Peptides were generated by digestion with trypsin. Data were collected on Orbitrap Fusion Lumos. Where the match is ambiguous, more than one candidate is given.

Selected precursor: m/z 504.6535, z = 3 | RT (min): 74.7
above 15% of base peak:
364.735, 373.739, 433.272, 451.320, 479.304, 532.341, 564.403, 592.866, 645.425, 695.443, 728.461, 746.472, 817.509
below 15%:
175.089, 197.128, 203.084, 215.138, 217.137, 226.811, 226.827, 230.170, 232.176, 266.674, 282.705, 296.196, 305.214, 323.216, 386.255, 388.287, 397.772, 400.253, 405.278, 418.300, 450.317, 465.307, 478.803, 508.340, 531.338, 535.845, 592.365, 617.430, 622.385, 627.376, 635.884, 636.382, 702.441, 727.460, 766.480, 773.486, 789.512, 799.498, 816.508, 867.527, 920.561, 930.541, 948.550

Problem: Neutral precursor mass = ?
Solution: Mass (neutral) 1510.939 Da, computed as (m/z − 1.00728) × 3.

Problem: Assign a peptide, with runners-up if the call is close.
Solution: [TMTpro]-QVLTAMIK[TMTpro], probability 99%

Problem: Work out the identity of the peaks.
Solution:
- AM-CO internal, 175.089
- LT-H2O internal, 197.128
- AM internal, 203.084
- LT internal, 215.138
- y2^2, 282.705
- cleaved tag, 305.214
- a1, 405.278
- b1, 433.272
- y1, 451.320
- y7-H2O^2, 531.338
- b2, 532.341
- y2, 564.403
- a3, 617.430
- b3, 645.425
- y3, 695.443
- b4-H2O, 728.461
- b4, 746.472
- y4, 766.480
- a5, 789.512
- b5-H2O, 799.498
- b5, 817.509
- y5, 867.527
- b6-H2O, 930.541
- b6, 948.550